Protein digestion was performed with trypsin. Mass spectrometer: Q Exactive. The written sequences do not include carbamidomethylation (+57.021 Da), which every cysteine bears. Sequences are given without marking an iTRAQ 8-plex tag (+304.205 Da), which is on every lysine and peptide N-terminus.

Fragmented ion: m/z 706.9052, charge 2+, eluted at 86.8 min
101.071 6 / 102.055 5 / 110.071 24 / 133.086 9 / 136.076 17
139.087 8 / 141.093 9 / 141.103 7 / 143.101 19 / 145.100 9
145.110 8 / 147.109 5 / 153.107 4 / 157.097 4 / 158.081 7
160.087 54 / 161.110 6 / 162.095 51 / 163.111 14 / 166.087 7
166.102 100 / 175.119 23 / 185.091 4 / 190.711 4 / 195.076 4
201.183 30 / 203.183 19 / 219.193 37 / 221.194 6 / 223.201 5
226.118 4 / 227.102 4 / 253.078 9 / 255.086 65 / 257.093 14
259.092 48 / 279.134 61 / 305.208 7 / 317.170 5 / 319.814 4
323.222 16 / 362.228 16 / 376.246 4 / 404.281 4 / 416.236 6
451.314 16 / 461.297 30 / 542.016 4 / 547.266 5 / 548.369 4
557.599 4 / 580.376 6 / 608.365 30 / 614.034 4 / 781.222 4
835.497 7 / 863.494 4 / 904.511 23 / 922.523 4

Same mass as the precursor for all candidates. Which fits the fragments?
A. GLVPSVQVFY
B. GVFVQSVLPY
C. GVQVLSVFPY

Result: B, GVFVQSVLPY. Compare the matched b and y ions: 1 for A, 6 for B and 3 for C.

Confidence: 0.98
Assigned peaks: y2+ (279.134) | b1+ (362.228) | b2+ (461.297) | b3+ (608.365) | b5+ (835.497) | b6+ (922.523) | b6-H2O+ (904.511) | a3+ (580.376) | Q immonium (101.071) | Y immonium (136.076) | whole tag (305.208)